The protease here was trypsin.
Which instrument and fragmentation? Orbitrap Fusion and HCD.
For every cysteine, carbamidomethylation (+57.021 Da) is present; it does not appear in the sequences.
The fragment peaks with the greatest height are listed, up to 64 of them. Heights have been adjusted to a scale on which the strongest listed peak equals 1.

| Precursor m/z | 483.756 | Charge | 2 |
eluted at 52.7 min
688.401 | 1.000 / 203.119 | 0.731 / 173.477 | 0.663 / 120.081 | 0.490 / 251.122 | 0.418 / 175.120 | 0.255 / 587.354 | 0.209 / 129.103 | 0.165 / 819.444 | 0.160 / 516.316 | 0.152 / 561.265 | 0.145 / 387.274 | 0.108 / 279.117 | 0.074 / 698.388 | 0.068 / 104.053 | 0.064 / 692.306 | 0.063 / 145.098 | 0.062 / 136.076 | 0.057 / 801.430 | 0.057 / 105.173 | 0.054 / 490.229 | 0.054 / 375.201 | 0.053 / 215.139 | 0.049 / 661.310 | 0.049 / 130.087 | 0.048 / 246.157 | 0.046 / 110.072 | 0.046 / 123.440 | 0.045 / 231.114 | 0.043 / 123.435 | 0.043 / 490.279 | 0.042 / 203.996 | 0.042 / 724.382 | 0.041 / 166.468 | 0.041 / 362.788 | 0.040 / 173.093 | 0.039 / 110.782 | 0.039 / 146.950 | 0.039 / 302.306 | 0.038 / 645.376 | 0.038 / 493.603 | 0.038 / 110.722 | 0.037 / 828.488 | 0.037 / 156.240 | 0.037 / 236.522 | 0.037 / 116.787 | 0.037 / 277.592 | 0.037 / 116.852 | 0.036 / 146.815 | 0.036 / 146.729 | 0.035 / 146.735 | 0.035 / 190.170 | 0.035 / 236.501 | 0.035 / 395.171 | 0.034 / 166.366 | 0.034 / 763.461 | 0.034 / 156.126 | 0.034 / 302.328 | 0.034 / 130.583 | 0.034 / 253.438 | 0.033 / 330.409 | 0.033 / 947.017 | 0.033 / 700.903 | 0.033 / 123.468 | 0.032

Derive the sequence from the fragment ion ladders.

The precursor, m/z 483.756 with charge state 2+, has neutral mass 965.497 Da.

y ions, from the C-terminus, starting at water plus a proton (19.018):
y1 175.120: +156.102 = R
y3 387.274: +212.154 = possibly L/I + V
y4 516.316: +129.042 = E
y5 587.354: +71.038 = A
y6 688.401: +101.047 = T
y7 819.444: +131.043 = M
The gap from the last y ion to the whole peptide (MH+) is 147.06, which corresponds to F

Combined: FMTAE[212.154]R. These steps give only the mass of each gap.

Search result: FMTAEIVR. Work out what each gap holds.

212.154 Da is IV, whose residues add up to 212.152.
Total: 965.500 Da calculated, 965.497 Da from the precursor.

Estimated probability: 99%
What each peak is:
* 104.053 = immonium M
* 120.081 = immonium F
* 145.098 = int TA-CO
* 173.093 = int TA
* 175.120 = y1
* 251.122 = a2
* 279.117 = b2
* 387.274 = y3
* 516.316 = y4
* 587.354 = y5
* 688.401 = y6
* 801.430 = y7-H2O
* 819.444 = y7